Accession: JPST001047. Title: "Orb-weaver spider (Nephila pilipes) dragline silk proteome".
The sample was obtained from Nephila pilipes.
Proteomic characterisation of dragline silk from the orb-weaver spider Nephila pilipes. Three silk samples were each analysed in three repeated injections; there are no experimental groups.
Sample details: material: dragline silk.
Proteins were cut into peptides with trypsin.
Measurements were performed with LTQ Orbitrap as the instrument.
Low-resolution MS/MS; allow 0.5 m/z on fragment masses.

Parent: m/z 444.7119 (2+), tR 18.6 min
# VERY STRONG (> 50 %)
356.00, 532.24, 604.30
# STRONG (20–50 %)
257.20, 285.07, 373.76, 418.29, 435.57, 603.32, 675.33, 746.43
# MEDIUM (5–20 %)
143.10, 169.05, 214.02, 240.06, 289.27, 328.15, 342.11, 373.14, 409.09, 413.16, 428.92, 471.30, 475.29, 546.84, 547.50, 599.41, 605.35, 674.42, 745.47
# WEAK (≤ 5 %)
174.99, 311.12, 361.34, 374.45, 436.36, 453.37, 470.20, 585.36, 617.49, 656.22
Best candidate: AAAAGEGGER (prob. 0.99)
Explained intensity: 55%
Bonds covered: 8 of 9
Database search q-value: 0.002
Organism: Nephila pilipes
Neutral mass: 887.409 Da
Order not fixed by the main ion series: none
Ion assignments: 143.10 is b2 | 174.99 is y1 | 214.02 is b3 | 257.20 is a4 | 285.07 is b4 | 342.11 is b5 | 361.34 is y3 | 373.76 is y8^2 | 418.29 is y4 | 435.57 is precursor-H2O^2 | 453.37 is b6-H2O | 471.30 is b6 | 547.50 is y5 | 585.36 is b8 | 604.30 is y6 | 605.35 is y6 isotope | 675.33 is y7 | 746.43 is y8